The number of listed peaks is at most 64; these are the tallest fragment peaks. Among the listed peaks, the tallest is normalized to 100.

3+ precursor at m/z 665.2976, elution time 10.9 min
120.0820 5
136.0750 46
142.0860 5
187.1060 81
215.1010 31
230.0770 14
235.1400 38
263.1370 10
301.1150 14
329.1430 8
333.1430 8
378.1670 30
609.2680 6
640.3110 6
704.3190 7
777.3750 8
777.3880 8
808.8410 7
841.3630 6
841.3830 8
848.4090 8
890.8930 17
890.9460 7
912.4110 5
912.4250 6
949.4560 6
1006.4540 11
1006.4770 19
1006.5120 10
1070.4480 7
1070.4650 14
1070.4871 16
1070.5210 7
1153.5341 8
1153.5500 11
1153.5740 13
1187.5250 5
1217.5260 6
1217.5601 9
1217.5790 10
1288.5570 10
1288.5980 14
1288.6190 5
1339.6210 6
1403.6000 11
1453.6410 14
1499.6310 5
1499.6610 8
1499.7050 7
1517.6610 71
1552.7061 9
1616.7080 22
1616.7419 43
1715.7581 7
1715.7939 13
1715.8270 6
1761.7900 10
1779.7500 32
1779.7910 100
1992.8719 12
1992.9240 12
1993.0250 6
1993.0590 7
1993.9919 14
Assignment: DVYVNDAFGTAHRAHSSM[Oxidation] - 85%; DVYVNDAFGTAHRAH[Oxidation]SSM - 15%
Elemental formula: C84H124N26O29S
Mass error: -1.9 ppm
Bonds covered: 10 of 17
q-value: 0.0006
Order not fixed by the main ion series: D1-V2, G9-T10, R13-M18
Labelled peaks (top candidate):
120.0820: F immonium
136.0750: Y immonium
187.1060: a2
215.1010: b2
230.0770: int ND
301.1150: int NDA
378.1670: b3
609.2680: y11(2+)
704.3190: y6
777.3750: y7-64
841.3830: y7
848.4090: y8-64
912.4110: y8
1070.4871: y10
1153.5341: b11
1153.5500: y11-64
1217.5601: y11
1288.5980: y12
1339.6210: y13-64
1403.6000: y13
1499.6310: y14-18
1499.7050: b14-18
1517.6610: y14
1616.7080: y15
1715.7939: y16-64
1761.7900: y16-18
1779.7910: y16

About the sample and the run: Organism: Homo sapiens. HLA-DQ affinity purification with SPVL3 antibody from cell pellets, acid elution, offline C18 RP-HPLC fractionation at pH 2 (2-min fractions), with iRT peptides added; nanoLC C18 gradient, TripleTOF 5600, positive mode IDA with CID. Sample conditions: run type: fraction series; strain: IHW09090; material: HLA-homozygous B lymphoblastoid cells; medium: RPMI with 15% fetal bovine serum and sodium pyruvate; extract: HLA-DQ-bound peptides (SPVL3 antibody affinity eluate); fraction: RP-HPLC fraction 19. The peptides under study were measured in the absence of a protease digestion step. The spectra were recorded on TripleTOF 5600.